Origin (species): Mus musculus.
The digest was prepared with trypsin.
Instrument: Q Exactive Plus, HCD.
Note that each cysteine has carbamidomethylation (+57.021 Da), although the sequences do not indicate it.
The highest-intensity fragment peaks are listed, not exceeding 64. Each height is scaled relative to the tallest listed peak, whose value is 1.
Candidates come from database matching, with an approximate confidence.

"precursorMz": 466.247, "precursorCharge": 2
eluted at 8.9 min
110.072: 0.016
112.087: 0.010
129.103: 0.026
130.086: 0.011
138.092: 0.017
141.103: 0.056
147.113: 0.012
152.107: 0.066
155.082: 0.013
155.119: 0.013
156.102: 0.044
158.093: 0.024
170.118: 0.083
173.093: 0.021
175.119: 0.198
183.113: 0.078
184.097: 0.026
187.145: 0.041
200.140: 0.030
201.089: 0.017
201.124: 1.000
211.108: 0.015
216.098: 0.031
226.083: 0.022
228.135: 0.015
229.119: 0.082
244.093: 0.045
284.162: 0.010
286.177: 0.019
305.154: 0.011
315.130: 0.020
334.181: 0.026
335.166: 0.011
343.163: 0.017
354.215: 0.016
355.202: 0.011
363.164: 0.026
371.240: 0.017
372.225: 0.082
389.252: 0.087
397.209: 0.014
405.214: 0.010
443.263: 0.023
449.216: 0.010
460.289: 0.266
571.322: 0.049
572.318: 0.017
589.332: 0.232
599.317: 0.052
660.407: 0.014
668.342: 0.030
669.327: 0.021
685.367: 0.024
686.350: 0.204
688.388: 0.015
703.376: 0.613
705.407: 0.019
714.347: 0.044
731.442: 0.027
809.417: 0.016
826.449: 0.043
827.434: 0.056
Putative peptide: DLNEAK[hydroxyisobutyryl]R (strong, 90%)
Mods: hydroxyisobutyrylation on K6
Calculated monoisotopic mass: 930.4771 Da
From protein: NADH dehydrogenase [ubiquinone] 1 alpha subcomplex subunit 6 (Ndufa6, Q9CQZ5)
Observed mass: 930.479 Da
Stretches of unproven order: D1-L2
Peak identities:
112.087 → imm(R-NH3)
158.093 → y1-NH3
173.093 → EA-CO internal
175.119 → y1
200.140 → LN-CO internal
201.089 → EA internal
201.124 → a2
211.108 → b2-H2O
216.098 → NE-CO internal
226.083 → NE-H2O internal
228.135 → LN internal
229.119 → b2
244.093 → NE internal
286.177 → AK[hydroxyisobutyryl] internal
315.130 → NEA internal
343.163 → b3
371.240 → y2-H2O
372.225 → y2-NH3
389.252 → y2
443.263 → y3-NH3
460.289 → y3
571.322 → y4-H2O
589.332 → y4
685.367 → y5-H2O
686.350 → y5-NH3
703.376 → y5